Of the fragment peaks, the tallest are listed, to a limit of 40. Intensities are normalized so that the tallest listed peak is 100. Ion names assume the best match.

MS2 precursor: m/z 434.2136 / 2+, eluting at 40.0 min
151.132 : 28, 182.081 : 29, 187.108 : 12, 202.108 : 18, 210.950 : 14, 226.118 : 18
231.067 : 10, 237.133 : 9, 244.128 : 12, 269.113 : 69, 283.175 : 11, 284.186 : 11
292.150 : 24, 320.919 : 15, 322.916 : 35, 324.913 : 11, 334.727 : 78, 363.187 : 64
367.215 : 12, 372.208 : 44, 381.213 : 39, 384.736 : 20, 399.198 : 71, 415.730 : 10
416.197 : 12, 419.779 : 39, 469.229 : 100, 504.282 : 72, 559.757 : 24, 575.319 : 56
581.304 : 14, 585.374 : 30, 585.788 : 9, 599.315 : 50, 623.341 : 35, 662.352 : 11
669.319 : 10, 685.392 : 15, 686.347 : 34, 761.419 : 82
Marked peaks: 182.08: y1 | 269.11: y2 | 469.23: y4 | 399.20: b5 | 599.32: b7 | 686.35: b8 | 581.30: b7-H2O | 669.32: b8-NH3
Best hit: NAGGVTVSY
ID confidence: good, 90%
Theoretical neutral mass: 866.4134 Da
Precursor error: -0.9 ppm
Intensity explained: 30%
Bond coverage: 3 of 8
Observed mass: 866.413 Da
Residues whose order the peaks leave open: N1-V5, T6-V7

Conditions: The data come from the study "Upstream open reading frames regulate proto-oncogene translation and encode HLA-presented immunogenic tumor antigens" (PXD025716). The sample was prepared from Homo sapiens. Experimental condition: material: CD34-enriched hematopoietic progenitor cells from mobilized blood; clinical group: benign (no hematological malignancy); extract: HLA class I peptides (W6/32 immunoaffinity); method: nano-LC-MS/MS, Orbitrap Fusion Lumos, CID, positive. Protease treatment was omitted before the peptides were measured. Fragmented using CID.